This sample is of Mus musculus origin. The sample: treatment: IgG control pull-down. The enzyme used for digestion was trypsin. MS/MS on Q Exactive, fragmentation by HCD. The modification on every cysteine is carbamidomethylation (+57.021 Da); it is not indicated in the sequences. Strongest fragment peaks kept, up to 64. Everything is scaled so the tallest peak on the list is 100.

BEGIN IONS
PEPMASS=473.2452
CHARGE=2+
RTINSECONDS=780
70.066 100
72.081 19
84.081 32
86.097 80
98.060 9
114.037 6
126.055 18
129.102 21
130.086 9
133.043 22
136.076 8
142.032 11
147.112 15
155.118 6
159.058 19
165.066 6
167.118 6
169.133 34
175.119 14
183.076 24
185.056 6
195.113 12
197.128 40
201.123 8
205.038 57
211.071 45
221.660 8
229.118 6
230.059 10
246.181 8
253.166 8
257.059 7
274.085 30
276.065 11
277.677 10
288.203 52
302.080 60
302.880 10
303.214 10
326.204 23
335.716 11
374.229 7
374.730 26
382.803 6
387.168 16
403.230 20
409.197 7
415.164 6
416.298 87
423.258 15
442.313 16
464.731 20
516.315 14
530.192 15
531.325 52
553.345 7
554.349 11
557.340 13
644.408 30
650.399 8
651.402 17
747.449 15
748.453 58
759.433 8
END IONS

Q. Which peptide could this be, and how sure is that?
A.
1. (+26)-CDIDIRK (90%)

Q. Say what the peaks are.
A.
| m/z | ion |
|---|---|
| 147.112 | y1 |
| 303.214 | y2 |
| 416.298 | y3 |
| 531.325 | y4 |
| 644.408 | y5 |
| 759.433 | y6 |
| 302.080 | b2 |
| 415.164 | b3 |
| 530.192 | b4 |
| 129.102 | y1-18 |
| 130.086 | y1-17 |
| 159.058 | a1 |
| 274.085 | a2 |
| 387.168 | a3 |
| 464.731 | p-17^2 |
| 84.081 | imm K-17 |
| 86.097 | imm L/I |
| 133.043 | imm C(cam) |

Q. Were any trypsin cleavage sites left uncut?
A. No cut occurred after R6, so the count is 1.

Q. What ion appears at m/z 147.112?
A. mz=147.112; ion=y1; description=the last residue (K), charge 1+

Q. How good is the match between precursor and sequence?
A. The error is +0.9 ppm relative to the theoretical m/z of 473.2448.